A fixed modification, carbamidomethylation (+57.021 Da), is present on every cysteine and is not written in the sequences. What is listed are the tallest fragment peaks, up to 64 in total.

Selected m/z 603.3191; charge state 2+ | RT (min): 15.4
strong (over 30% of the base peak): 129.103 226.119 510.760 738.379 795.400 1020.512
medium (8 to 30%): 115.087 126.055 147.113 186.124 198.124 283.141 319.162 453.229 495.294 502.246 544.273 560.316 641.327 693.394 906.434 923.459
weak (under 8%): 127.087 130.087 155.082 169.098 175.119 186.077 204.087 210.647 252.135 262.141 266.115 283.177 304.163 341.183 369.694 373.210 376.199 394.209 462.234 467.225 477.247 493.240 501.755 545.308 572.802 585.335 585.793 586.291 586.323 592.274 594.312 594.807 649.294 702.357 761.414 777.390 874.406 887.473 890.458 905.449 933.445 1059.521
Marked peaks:
147.113  y1 +K
262.141  y2 +D
319.162  y3 +G
544.273  y5 +PQ
641.327  y6 +P
738.379  y7 +P
369.694  y7++
795.400  y8 +G
923.459  y9 +Q
462.234  y9++
1020.512  y10 +P
510.760  y10++
186.124  b2 +GK
283.177  b3 +P
887.473  b9
1059.521  b11 +GD
129.103  y1-H2O
130.087  y1-NH3
777.390  y8-H2O
905.449  y9-H2O
906.434  y9-NH3
453.229  y9-H2O++
501.755  y10-H2O++
502.246  y10-NH3++
169.098  b2-NH3
394.209  b4-NH3
594.312  prec-H2O++
594.807  prec-NH3++
127.087  int(GP-CO)
155.082  int(GP)
198.124  int(PQ-CO)
226.119  int(PQ)
252.135  int(GPP)
283.141  int(PQG)
477.247  int(PQGPP)
592.274  int(PPPQGD)
Best hit: GKPQGPPPQGDK (very high, 99%)
Modifications: none
Formula: C52H84N16O17
Matched intensity: 78%
Backbone bonds with an ion: 9 of 11

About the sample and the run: Sample organism: Homo sapiens. Conditions of this sample: material: stimulated saliva; extract: LysC and trypsin digest; method: nano-LC C18 reversed phase, Q Exactive HF, top12 DDA HCD. The fragmentation method was HCD.